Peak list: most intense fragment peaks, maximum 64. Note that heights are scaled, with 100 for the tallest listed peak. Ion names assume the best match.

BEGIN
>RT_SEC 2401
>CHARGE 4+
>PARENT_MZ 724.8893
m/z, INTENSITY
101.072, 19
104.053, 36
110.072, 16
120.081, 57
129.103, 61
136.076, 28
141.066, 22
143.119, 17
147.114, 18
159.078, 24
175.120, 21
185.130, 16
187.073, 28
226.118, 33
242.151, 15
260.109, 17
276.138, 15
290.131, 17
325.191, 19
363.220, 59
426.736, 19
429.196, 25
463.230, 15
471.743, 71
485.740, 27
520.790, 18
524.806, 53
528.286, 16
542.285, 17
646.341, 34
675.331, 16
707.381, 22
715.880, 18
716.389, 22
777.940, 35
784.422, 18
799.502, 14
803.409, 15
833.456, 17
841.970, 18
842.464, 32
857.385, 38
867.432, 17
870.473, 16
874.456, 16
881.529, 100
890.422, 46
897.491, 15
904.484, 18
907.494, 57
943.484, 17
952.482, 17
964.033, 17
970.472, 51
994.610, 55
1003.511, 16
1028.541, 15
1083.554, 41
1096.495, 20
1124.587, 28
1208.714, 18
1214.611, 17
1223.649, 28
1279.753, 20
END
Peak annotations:
y1 147.114
y6^2 363.220
y8 881.529
y9 994.610
y11 1208.714
y12 1279.753
y14^2 777.940
y15^2 841.970
y16^2 907.494
y17^2 964.033
y22^3 842.464
b2 187.073
b9 857.385
b9^2 429.196
b10 970.472
b10^2 485.740
b11 1083.554
b11^2 542.285
b12 1214.611
y1-H2O 129.103
y15-NH3^2 833.456
b10-H2O 952.482
a2 159.078
internal MQ 260.109
internal QF 276.138
imm. Q 101.072
imm. M 104.053
imm. F 120.081
Likeliest peptide: ADGGATRNNLLMQFQADVLGVPVERPK - 99%
Modifications: none | Calculated mass: 2895.5025 Da | Mass error: +8.8 ppm | Matched intensity: 54% | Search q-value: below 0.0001 | Species: Nitratidesulfovibrio vulgaris | Residues the ladder does not order: A1-D2, G3-A5, T6-N9, F14-Q15, D17-V18, G20-V21, P22-P26

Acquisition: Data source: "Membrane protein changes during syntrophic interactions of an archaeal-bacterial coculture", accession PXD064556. Species in the dataset: Nitratidesulfovibrio vulgaris str. Hildenborough and Methanococcus maripaludis S2. The digest was prepared with trypsin. Mass spectrometer: Orbitrap Exploris 480. Fragmentation method: HCD.